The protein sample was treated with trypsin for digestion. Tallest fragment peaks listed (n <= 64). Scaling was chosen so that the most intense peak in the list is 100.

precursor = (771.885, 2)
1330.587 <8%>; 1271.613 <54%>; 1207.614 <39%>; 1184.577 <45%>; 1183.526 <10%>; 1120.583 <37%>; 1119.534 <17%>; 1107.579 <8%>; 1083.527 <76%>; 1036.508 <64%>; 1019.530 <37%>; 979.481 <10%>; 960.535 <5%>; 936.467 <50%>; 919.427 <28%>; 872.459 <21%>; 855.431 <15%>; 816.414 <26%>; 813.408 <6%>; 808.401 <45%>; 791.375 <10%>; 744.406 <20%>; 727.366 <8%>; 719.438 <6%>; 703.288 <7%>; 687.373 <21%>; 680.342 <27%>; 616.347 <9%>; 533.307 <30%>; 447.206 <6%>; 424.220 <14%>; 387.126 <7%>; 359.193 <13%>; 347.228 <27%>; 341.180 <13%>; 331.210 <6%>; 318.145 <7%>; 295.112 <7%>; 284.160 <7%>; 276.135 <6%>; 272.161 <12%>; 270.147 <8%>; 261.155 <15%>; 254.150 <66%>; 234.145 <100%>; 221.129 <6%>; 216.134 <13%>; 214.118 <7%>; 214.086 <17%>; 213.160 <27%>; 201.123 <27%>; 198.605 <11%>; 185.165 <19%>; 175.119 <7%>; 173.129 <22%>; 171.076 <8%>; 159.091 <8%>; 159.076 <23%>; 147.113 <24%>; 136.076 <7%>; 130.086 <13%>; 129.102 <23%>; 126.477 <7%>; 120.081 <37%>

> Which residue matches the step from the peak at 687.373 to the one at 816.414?
Gap of 129.041 observed, consistent with residue mass 129.043 for glutamate (E).

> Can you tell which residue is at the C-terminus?
Arginine (R)

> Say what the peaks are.
imm. F 120.081; imm. Y 136.076; y1 175.119; a2 185.165; b2 213.160; y3 331.210; y6 687.373; y7 816.414; y8 979.481; y9 1036.508; y10-CH4SO 1119.534; y10 1183.526; y11 1330.587

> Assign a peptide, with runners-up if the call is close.
1. VLFM(+15.99)GYEEVQGVR (99%)

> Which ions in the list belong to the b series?
b2.

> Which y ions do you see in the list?
y1, y3, y6, y7, y8, y9, y10 and y11.